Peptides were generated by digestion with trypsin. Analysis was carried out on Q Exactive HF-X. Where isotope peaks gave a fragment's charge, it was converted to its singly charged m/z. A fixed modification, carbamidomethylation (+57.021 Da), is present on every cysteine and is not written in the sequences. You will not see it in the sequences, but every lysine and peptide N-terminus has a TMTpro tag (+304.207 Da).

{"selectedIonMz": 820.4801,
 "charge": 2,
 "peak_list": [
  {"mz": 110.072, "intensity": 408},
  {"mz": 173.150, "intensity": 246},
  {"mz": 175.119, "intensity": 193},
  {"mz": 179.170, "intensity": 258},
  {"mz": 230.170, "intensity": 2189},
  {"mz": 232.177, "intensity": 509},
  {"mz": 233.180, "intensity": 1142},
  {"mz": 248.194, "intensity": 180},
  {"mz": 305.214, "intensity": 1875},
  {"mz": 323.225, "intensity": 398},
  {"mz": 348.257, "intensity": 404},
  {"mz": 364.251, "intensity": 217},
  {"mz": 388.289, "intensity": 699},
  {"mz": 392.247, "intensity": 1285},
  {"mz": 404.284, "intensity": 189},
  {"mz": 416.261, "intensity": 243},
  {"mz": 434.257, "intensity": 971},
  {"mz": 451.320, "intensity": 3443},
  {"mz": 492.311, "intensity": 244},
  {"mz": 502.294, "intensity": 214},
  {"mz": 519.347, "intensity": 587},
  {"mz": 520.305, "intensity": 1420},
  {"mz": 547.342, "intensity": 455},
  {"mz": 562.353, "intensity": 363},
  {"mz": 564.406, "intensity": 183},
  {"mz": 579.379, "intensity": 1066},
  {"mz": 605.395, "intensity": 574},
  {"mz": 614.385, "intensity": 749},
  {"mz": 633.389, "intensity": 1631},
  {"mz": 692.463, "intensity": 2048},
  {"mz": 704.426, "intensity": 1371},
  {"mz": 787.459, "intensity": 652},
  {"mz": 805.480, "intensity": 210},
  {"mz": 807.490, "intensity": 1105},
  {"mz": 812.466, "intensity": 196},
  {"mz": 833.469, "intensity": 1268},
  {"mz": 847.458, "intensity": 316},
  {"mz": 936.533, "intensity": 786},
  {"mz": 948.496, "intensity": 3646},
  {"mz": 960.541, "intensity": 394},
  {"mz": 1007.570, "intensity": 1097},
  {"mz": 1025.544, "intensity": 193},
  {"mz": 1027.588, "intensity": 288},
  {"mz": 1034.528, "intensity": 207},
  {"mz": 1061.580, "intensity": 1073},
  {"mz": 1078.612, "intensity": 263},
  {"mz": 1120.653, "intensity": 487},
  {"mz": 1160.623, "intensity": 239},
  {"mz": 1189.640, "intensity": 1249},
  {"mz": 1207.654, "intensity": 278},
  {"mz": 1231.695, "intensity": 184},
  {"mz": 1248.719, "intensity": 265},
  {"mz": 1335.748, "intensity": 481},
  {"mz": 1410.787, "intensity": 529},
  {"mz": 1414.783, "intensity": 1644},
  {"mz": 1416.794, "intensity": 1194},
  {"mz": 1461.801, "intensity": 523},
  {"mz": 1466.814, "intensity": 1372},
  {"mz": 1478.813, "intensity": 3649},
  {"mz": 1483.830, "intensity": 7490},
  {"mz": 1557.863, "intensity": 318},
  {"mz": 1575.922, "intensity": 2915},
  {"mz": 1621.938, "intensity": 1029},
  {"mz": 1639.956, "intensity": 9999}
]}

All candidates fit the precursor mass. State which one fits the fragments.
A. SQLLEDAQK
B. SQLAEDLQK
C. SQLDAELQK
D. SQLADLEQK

Option B.

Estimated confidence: secure, 99%
Interpreted peaks:
mz,ion
451.320,y1
579.379,y2
692.463,y3
807.490,y4
936.533,y5
1007.570,y6
1120.653,y7
1248.719,y8
392.247,b1
520.305,b2
633.389,b3
704.426,b4
833.469,b5
948.496,b6
1061.580,b7
1189.640,b8
562.353,y2-NH3
1231.695,y8-NH3
502.294,b2-H2O
364.251,a1
492.311,a2
605.395,a3
805.480,a5
1639.956,p
305.214,whole tag